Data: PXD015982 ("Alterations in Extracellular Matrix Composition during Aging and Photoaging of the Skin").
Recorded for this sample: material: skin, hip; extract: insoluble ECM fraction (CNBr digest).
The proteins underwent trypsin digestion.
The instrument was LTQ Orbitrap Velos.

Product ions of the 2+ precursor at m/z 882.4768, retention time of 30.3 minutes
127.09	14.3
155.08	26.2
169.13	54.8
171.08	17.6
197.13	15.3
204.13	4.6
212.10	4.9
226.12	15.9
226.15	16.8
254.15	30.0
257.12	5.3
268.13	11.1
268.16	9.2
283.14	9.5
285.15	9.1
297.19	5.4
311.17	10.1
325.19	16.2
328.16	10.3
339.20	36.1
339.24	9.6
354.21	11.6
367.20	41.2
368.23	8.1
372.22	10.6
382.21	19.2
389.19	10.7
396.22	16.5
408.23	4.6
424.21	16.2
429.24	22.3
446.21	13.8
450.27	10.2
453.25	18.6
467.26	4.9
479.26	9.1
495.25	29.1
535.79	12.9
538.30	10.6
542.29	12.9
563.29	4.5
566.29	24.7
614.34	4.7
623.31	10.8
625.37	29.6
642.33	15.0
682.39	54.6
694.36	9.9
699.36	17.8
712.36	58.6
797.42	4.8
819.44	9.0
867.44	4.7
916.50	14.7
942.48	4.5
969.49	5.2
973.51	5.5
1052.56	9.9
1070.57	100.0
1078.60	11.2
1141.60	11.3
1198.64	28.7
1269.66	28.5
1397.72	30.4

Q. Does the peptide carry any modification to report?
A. No, there is none to report.

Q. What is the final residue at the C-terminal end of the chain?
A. Lysine (K)

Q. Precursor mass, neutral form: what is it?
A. Mass (neutral) 1762.939 Da, computed as (m/z − 1.00728) × 2.

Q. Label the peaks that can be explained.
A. 204.13 y2, 372.22 y4, 429.24 y5, 625.37 y7, 682.39 y8, 819.44 y9, 916.50 y10, 973.51 y11, 1070.57 y12, 535.79 y12++, 1198.64 y14, 1269.66 y15, 1397.72 y17, 699.36 y17++, 797.42 y19++, 268.16 b3, 354.21 y4-H2O, 226.12 GAP internal, 254.15 GPV internal, 257.12 GAAG internal, 283.14 GAPG internal, 311.17 GPVG internal, 325.19 PVGA internal, 389.19 PGPH internal, 396.22 PVGAA internal, 446.21 PGPHG internal, 453.25 PVGAAG internal, 479.26 PVGPAG internal

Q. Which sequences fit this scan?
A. IGPVGAAGAPGPHGPVGPAGK (firm)

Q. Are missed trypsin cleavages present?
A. Missed sites: 0.